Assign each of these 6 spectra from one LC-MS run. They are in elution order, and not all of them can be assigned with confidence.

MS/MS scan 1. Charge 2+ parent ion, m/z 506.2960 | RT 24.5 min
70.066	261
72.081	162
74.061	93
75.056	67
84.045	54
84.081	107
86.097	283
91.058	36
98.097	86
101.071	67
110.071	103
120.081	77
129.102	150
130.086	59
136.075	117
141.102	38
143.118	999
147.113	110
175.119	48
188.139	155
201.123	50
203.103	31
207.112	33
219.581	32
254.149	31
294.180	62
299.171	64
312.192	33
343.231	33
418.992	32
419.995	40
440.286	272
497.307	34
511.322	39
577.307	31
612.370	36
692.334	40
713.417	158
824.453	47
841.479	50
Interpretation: [+57.0215]-IQTTAPPVK [0.90]
What each peak is:
m/z 147.113: y1 +K
m/z 343.231: y3 +PV
m/z 440.286: y4 +P
m/z 511.322: y5 +A
m/z 612.370: y6 +T
m/z 713.417: y7 +T
m/z 841.479: y8 +Q
m/z 299.171: b2 +[+57.0215]-IQ
m/z 129.102: y1-H2O
m/z 130.086: y1-NH3
m/z 824.453: y8-NH3
m/z 143.118: a1
m/z 203.103: internal-TT
m/z 294.180: internal-PPV
m/z 70.066: imm. P
m/z 72.081: imm. V
m/z 74.061: imm. T
m/z 84.045: imm. Q-NH3
m/z 84.081: imm. K-NH3
m/z 86.097: imm. L/I
m/z 101.071: imm. Q

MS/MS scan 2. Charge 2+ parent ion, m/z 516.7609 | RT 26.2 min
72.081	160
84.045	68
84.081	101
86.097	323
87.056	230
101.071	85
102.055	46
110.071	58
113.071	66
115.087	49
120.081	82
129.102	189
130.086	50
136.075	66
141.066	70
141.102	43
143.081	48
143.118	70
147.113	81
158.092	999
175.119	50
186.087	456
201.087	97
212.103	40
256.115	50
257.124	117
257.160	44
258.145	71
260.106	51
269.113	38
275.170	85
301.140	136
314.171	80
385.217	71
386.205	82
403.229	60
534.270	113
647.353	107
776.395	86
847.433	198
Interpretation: [+57.0215]-GAAELMQQK [0.70]
What each peak is:
m/z 147.113: y1 +K
m/z 275.170: y2 +Q
m/z 403.229: y3 +Q
m/z 534.270: y4 +M
m/z 647.353: y5 +L
m/z 776.395: y6 +E
m/z 847.433: y7 +A
m/z 186.087: b2 +[+57.0215]-GA
m/z 257.124: b3 +A
m/z 129.102: y1-H2O
m/z 130.086: y1-NH3
m/z 257.160: y2-H2O
m/z 258.145: y2-NH3
m/z 385.217: y3-H2O
m/z 386.205: y3-NH3
m/z 87.056: a1
m/z 158.092: a2
m/z 115.087: internal-AA-CO
m/z 143.081: internal-AA
m/z 201.087: internal-AE
m/z 260.106: internal-MQ
m/z 314.171: internal-AEL
m/z 84.045: imm. E-H2O
m/z 84.081: imm. K-NH3
m/z 86.097: imm. L/I
m/z 101.071: imm. Q
m/z 102.055: imm. E

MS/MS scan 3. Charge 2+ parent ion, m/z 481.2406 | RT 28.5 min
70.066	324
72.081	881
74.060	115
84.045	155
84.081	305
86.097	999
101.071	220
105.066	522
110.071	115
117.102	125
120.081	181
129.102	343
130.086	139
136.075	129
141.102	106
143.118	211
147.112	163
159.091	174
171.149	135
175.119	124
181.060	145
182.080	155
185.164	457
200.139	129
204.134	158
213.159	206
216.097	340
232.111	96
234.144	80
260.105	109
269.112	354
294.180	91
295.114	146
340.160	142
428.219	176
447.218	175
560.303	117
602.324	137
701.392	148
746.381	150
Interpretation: SQWLNE[+57.0215]K [0.60]
What each peak is:
m/z 147.112: y1 +K
m/z 447.218: y3 +NE[+57.0215]
m/z 560.303: y4 +L
m/z 746.381: y5 +W
m/z 216.097: b2 +SQ
m/z 129.102: y1-H2O
m/z 130.086: y1-NH3
m/z 84.045: imm. Q-NH3
m/z 84.081: imm. K-NH3
m/z 86.097: imm. L/I
m/z 101.071: imm. Q
m/z 159.091: imm. W

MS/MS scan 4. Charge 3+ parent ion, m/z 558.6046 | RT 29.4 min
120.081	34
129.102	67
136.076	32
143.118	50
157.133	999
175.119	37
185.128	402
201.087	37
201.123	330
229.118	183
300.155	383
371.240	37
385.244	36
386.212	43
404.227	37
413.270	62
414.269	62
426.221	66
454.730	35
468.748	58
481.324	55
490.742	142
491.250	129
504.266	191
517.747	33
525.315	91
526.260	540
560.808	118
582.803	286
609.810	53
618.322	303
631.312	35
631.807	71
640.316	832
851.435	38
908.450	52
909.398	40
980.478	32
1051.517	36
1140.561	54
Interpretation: unidentified

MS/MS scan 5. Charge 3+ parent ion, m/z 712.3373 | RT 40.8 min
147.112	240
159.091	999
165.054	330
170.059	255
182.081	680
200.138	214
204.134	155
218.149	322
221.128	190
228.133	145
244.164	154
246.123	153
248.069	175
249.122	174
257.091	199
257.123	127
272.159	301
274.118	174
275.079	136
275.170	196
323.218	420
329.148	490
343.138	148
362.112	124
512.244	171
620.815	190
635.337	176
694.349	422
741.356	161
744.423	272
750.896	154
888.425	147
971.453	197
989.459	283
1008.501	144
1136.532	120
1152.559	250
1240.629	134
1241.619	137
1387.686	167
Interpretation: WSSC[+57.0215]NIFSTQDH[+57.0215]AAAAIAK [0.30]
What each peak is:
m/z 147.112: y1 +K
m/z 218.149: y2 +A
m/z 1240.629: y12
m/z 620.815: y12++
m/z 1387.686: y13 +F
m/z 694.349: y13++
m/z 750.896: y14++ +I
m/z 274.118: b2 +WS
m/z 200.138: y2-H2O
m/z 343.138: b3-H2O
m/z 246.123: a2
m/z 362.112: internal-SC[+57.0215]N
m/z 159.091: imm. W

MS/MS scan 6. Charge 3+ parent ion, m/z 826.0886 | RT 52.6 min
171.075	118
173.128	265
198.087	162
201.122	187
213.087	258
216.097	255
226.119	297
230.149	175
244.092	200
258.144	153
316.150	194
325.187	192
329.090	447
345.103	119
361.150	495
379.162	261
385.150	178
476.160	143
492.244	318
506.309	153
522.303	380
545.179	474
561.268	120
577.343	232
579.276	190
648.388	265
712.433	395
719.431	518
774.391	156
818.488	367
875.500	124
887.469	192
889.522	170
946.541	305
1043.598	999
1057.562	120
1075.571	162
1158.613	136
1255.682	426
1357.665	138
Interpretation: [+57.0215]-ASYISSAQLDQPDPGAVAAAAIFR [0.75]
What each peak is:
m/z 506.309: y4
m/z 577.343: y5 +A
m/z 648.388: y6 +A
m/z 719.431: y7 +A
m/z 818.488: y8 +V
m/z 889.522: y9 +A
m/z 946.541: y10 +G
m/z 1043.598: y11 +P
m/z 522.303: y11++
m/z 1158.613: y12 +D
m/z 1255.682: y13 +P
m/z 216.097: b2 +[+57.0215]-AS
m/z 379.162: b3 +Y
m/z 492.244: b4 +I
m/z 579.276: b5 +S
m/z 198.087: b2-H2O
m/z 361.150: b3-H2O
m/z 561.268: b5-H2O
m/z 173.128: internal-IS-CO
m/z 201.122: internal-IS
m/z 213.087: internal-PD
m/z 226.119: internal-QP
m/z 244.092: internal-DQ
m/z 325.187: internal-PGAV

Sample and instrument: Runs compare knockout and wild-type samples across two acquisition batches. The later batch pairs liver and lung samples from individual knockout and wild-type animals; the earlier batch splits samples into H and L groups. The enzyme used for digestion was trypsin. Fragmentation was done with HCD.